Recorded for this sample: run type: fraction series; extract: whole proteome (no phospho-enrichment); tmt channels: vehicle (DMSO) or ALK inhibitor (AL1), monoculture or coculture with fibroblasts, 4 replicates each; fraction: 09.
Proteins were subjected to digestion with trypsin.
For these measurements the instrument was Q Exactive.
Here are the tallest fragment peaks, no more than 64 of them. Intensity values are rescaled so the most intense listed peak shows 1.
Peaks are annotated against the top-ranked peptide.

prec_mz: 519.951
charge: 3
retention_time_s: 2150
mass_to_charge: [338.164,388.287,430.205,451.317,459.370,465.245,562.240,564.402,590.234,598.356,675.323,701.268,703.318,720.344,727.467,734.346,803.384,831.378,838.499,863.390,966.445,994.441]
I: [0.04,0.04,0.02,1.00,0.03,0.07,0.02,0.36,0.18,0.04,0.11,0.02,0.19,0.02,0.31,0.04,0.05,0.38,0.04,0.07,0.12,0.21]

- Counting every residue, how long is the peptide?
  10 amino acid residues.

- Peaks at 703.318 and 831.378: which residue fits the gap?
  Taking the difference yields 128.060, in agreement with glutamine (Q), residue mass 128.059.

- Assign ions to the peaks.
  451.317 -> y1+ +K(+304.21), 564.402 -> y2+ +I, 727.467 -> y3+ +Y, 430.205 -> b4+, 590.234 -> b5+ +C(+57.02), 703.318 -> b6+ +I, 831.378 -> b7+ +Q, 994.441 -> b8+ +Y, 838.499 -> y4-NH3+, 562.240 -> a5+, 675.323 -> a6+, 803.384 -> a7+, 966.445 -> a8+

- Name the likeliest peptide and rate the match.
  1. TGRDC(+57.02)IQYIK(+304.21): very strong

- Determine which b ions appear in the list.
  b4, b5, b6, b7 and b8.

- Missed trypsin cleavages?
  Missed cleavages: 1; C-terminal to R3.